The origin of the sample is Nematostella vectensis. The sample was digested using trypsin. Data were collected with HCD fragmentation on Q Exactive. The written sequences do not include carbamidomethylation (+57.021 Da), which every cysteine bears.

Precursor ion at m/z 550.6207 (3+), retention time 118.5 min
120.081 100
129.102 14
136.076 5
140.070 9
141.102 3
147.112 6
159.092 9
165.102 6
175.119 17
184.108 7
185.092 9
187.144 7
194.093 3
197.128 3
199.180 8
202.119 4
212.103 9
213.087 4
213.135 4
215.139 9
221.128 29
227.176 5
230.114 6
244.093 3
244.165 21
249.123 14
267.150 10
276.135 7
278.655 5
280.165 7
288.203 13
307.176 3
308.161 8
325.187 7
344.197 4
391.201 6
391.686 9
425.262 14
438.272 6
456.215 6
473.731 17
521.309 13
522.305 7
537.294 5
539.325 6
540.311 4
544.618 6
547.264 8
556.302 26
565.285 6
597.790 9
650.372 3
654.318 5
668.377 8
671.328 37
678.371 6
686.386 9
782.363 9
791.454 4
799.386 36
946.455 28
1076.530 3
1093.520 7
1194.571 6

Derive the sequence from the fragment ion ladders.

Precursor m/z = 550.6207, charge = 3+, neutral mass = 1648.840 Da.

The y series goes from the C-terminus, and its starting value is water plus a proton (19.018):
y1 175.119: +156.101 = R
y2 288.203: +113.084 = L/I
y3 425.262: +137.059 = H
y4 556.302: +131.040 = M
y5 671.328: +115.026 = D
y6 799.386: +128.058 = Q
y7 946.455: +147.069 = F
y8 1093.520: +147.065 = F
y9 1194.571: +101.051 = T
Gap from the last y ion to MH+: 455.28 = residues not identified by this step

These singly charged ions give only part of the sequence: (455.28 Da)TFFQDMHLR. L stands for leucine or isoleucine, which have the same mass.

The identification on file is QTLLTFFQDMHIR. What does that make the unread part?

455.28 Da is QTLL, whose residues add up to 455.274.
The peptide's calculated mass is 1648.840 Da.

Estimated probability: 99%
Fragment matches: 120.081 is immonium F; 175.119 is y1; 187.144 is int. TL-CO; 197.128 is int. TL-H2O; 199.180 is int. LL-CO; 202.119 is a2; 212.103 is b2-H2O; 213.087 is b2-NH3; 213.135 is y3 2+; 215.139 is int. TL; 221.128 is int. TF-CO; 227.176 is int. LL; 230.114 is b2; 244.093 is int. QD; 249.123 is int. TF; 276.135 is int. FQ; 278.655 is y4 2+; 288.203 is y2; 325.187 is b3-H2O; 391.686 is y6-NH3 2+; 425.262 is y3; 438.272 is b4-H2O; 473.731 is y7 2+; 544.618 is parent-H2O 3+; 547.264 is y8 2+; 556.302 is y4; 597.790 is y9 2+; 671.328 is y5; 686.386 is b6-H2O; 782.363 is y6-NH3; 799.386 is y6; 946.455 is y7; 1093.520 is y8; 1194.571 is y9